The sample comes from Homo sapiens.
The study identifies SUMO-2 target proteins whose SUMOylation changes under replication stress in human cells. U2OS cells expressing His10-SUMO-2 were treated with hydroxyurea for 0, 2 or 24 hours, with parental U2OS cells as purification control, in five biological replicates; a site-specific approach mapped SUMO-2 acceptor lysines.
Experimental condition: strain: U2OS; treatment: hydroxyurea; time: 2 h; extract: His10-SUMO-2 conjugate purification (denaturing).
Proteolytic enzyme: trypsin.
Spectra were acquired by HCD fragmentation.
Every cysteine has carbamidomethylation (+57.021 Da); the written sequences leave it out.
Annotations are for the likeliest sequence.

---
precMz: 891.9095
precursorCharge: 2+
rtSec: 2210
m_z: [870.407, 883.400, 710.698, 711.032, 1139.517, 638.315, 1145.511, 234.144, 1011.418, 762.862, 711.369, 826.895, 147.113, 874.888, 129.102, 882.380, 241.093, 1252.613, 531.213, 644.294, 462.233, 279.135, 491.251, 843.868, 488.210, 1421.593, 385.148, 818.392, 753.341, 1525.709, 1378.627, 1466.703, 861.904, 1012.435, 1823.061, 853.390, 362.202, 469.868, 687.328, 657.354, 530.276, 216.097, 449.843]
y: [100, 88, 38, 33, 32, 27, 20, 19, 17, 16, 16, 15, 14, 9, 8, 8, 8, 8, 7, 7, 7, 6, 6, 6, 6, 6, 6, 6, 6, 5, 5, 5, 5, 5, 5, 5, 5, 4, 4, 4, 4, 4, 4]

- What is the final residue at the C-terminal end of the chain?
  Lysine, i.e. K.

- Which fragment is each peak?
  147.113 = y1 +K, 234.144 = y2 +S, 362.202 = y3 +Q, 491.251 = y4 +E, 638.315 = y5 +F, 753.341 = y6 +D, 882.380 = y7 +E, 1011.418 = y8 +E, 1139.517 = y9 +K, 1252.613 = y10 +I, 762.862 = y13++ +SGQ, 826.895 = y14++ +Q, 531.213 = b5, 644.294 = b6 +I, 1145.511 = b10, 1421.593 = b12 +FE, 129.102 = y1-H2O, 818.392 = y14-NH3++, 241.093 = b2-H2O, 385.148 = b4-H2O, 883.400 = parent-NH3++, 216.097 = QS internal

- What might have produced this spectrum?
  (carb)-SQSGQIKEEDFEQSK
Confidence in the match: 99%

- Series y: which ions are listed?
  y1, y2, y3, y4, y5, y6, y7, y8, y9, y10, y13 and y14.